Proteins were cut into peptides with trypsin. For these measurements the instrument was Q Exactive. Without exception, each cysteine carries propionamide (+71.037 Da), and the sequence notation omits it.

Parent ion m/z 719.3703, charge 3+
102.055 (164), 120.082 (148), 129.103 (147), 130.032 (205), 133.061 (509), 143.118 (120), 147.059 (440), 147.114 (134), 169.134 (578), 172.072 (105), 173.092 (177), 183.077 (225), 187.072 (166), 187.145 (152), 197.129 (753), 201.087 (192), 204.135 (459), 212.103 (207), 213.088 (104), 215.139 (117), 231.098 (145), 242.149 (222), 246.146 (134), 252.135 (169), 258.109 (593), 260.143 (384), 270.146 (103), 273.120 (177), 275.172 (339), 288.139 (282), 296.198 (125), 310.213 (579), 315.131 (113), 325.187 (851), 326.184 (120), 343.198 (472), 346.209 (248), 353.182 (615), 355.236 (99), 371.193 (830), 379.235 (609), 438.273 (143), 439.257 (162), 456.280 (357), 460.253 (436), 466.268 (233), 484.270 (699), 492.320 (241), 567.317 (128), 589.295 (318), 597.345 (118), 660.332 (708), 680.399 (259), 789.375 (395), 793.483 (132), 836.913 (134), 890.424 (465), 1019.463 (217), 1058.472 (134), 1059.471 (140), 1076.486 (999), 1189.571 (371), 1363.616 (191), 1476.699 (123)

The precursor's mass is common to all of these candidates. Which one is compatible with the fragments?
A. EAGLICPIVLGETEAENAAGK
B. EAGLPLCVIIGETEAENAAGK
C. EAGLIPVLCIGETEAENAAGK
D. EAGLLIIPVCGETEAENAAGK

C, i.e. EAGLIPVLCIGETEAENAAGK. Ion matches (b and y): 17 for A, 15 for B, 20 for C and 16 for D.

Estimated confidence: firm, 99%
Identified fragments:
* 102.055 = a1+
* 129.103 = y1-H2O+
* 147.114 = y1+
* 169.134 = int PV-CO
* 173.092 = a2+
* 183.077 = b2-H2O+
* 187.072 = int GE
* 197.129 = int PV
* 201.087 = b2+
* 204.135 = y2+
* 213.088 = int ET-H2O
* 231.098 = int ET
* 242.149 = int AGL
* 258.109 = b3+
* 260.143 = int LC-CO
* 275.172 = y3+
* 288.139 = int LC
* 310.213 = int IPV
* 315.131 = int AEN
* 343.198 = a4+
* 346.209 = y4+
* 353.182 = b4-H2O+
* 355.236 = int AGLI
* 371.193 = b4+
* 460.253 = y5+
* 466.268 = b5-H2O+
* 589.295 = y6+
* 597.345 = int PVLCI
* 660.332 = y7+
* 680.399 = b7+
* 789.375 = y8+
* 793.483 = b8+
* 836.913 = y16++
* 890.424 = y9+
* 1019.463 = y10+
* 1058.472 = y11-H2O+
* 1059.471 = y11-H2O+ iso1
* 1076.486 = y11+
* 1189.571 = y12+
* 1363.616 = y13+
* 1476.699 = y14+